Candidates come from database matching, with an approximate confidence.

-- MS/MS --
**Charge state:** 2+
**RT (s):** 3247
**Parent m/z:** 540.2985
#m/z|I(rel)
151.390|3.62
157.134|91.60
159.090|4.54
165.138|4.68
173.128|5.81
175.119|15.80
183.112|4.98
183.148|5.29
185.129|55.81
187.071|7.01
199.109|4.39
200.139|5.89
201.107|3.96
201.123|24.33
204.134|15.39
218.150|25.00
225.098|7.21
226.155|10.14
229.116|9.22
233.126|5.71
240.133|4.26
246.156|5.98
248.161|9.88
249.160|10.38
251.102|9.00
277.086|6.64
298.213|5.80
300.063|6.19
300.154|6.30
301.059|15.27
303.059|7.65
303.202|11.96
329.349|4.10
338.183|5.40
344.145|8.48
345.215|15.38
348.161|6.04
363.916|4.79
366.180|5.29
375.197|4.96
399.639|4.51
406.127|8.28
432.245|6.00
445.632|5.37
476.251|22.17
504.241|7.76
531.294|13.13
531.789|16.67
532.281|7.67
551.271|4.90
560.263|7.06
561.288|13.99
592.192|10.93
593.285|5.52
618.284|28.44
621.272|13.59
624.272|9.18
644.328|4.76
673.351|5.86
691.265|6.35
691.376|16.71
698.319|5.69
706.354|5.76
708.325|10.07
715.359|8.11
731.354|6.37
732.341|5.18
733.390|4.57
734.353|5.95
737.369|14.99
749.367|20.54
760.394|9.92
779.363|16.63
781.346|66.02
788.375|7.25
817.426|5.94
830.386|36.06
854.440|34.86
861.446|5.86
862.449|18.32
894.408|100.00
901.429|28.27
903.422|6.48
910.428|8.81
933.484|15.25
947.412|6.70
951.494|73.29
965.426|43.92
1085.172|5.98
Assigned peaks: imm W at 159.090, y2-H2O at 200.139, y2-NH3 at 201.123, y2 at 218.150, b2 at 226.155, b6-H2O(2+) at 366.180, b4 at 476.251, prec-H2O(2+) at 531.294, prec-NH3(2+) at 531.789, y6 at 691.376, b6-H2O at 731.354, b6-NH3 at 732.341, internal-PYSSWI at 734.353, b6 at 749.367, y7 at 854.440, b7 at 862.449, b8 at 933.484, y8 at 951.494
Peptide call: KPYSSWIAK
P(correct): 0.99
Also possible: n/a
Modified residues: none
Calculated monoisotopic mass: 1078.5811 Da
Intensity explained: 26%
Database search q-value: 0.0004
Protein: Glycine cleavage system H protein 1 (gcvH1, O67151)
Protein positions: 97-105
Order not shown by the fragments: S5-W6

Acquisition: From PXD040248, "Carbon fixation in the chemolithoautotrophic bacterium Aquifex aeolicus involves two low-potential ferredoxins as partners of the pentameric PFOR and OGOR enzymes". Sampled organism(s): Aquifex aeolicus. Sample conditions: strain: VF5; material: cells; medium: SME mineral medium with thiosulfate under H2/CO2; time: late exponential phase; extract: total protein extract (5% SDS), S-Trap digestion. Digest: trypsin. Recorded with HCD fragmentation (instrument: Q Exactive).